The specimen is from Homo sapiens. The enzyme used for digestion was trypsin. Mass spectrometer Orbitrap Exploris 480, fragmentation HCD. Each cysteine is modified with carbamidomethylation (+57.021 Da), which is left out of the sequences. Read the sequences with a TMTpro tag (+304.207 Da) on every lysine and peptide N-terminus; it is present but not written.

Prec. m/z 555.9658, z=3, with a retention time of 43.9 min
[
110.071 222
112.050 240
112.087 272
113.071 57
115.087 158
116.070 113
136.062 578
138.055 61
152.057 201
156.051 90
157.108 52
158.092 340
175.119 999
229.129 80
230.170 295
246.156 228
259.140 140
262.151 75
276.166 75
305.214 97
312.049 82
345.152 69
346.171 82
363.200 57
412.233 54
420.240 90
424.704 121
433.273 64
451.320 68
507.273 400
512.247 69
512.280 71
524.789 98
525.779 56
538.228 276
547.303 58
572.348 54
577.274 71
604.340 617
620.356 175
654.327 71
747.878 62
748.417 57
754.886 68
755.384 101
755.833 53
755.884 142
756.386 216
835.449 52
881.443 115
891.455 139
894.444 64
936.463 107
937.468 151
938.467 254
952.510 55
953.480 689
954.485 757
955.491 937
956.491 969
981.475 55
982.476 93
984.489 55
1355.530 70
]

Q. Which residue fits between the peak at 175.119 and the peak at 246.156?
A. Measured gap 71.037 versus residue mass 71.037: a match to alanine (A).

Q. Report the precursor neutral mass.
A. The m/z less the proton mass (1.00728), all multiplied by 3, is 1664.876 Da.

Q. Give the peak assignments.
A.
175.12	y1 +R
246.16	y2 +A
891.46	y8
433.27	b1 +Q
525.78	b7^2
654.33	b9^2 +QE
157.11	y1-18
158.09	y1-17
229.13	y2-17
572.35	b2-17
112.09	R-17 immonium
305.21	intact tag

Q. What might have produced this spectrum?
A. {"QRADSSTQELAR": "firm"}

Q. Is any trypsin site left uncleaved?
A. 1, located after R2.

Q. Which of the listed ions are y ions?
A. y1, y2 and y8.

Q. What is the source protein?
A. Synaptopodin 2-like protein (SYNPO2L, Q9H987), residues 396 to 407.

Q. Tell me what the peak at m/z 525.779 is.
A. The peak at m/z 525.779 is b7^2: the first 7 residues (QRADSST), charge 2+.